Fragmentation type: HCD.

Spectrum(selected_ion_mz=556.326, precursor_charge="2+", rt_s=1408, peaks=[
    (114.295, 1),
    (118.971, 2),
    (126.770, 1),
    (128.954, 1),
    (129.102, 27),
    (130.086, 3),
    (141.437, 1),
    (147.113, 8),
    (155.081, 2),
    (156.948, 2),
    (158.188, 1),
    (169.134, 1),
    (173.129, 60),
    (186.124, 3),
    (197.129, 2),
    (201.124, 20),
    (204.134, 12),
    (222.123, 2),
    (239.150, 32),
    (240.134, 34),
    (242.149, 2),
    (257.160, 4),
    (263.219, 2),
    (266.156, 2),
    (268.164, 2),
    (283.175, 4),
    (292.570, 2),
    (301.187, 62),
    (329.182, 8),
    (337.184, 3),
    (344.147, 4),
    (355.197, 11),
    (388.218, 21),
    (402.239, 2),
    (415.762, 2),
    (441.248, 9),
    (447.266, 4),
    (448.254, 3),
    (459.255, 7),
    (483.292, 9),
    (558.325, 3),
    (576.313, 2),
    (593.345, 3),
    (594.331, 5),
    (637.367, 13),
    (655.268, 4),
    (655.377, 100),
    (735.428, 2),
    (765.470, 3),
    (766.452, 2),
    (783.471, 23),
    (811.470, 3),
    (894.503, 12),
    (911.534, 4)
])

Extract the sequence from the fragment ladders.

Since the precursor at m/z 556.326 has charge 2+, its neutral mass is 1110.637 Da.

y ions in order from the C-terminus, measured from water plus a proton (19.018):
y1 147.113: +128.095 = K
y2 204.134: +57.021 = G
y3 301.187: +97.053 = P
y4 388.218: +87.031 = S
y5 459.255: +71.037 = A
y6 558.325: +99.070 = V
y7 655.377: +97.052 = P
y8 783.471: +128.094 = K
y9 911.534: +128.063 = Q
MH+ - last y ion: 200.11 = a gap (could be L/I + S, or T + V, in either order)

Series: b; read from: N-terminus; start: a proton (1.007):
b2 201.124: +200.117 = a gap (could be L/I + S, or T + V, in either order)
b3 329.182: +128.058 = Q
b(n) 811.470: +482.288 = a gap (residues unknown)
Delta mass, final b ion to full peptide (MH+ minus water): 282.16 = a gap (residues unknown)

So far the sequence reads [200.117 Da]QKPVASPGK, with masses in place of the unread parts.

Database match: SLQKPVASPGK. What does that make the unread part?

- SL: calculated 200.116, observed 200.117
The peptide's calculated mass is 1110.640 Da.

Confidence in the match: near certain, 99%
Fragment matches: [(129.102, "y_1-H2O"), (130.086, "y_1-NH3"), (147.113, "y_1"), (155.081, "int. PG"), (169.134, "int. PV-CO"), (173.129, "a_2"), (186.124, "y_2-H2O"), (197.129, "int. PV"), (201.124, "b_2"), (204.134, "y_2"), (242.149, "int. LQ"), (257.160, "int. QK"), (268.164, "int. PVA"), (283.175, "y_3-H2O"), (301.187, "y_3"), (329.182, "b_3"), (355.197, "int. PVAS"), (388.218, "y_4"), (441.248, "y_5-H2O"), (447.266, "y_9-H2O(2+)"), (459.255, "y_5"), (558.325, "y_6"), (637.367, "y_7-H2O"), (655.377, "y_7"), (766.452, "y_8-NH3"), (783.471, "y_8"), (811.470, "b_8"), (894.503, "y_9-NH3"), (911.534, "y_9")]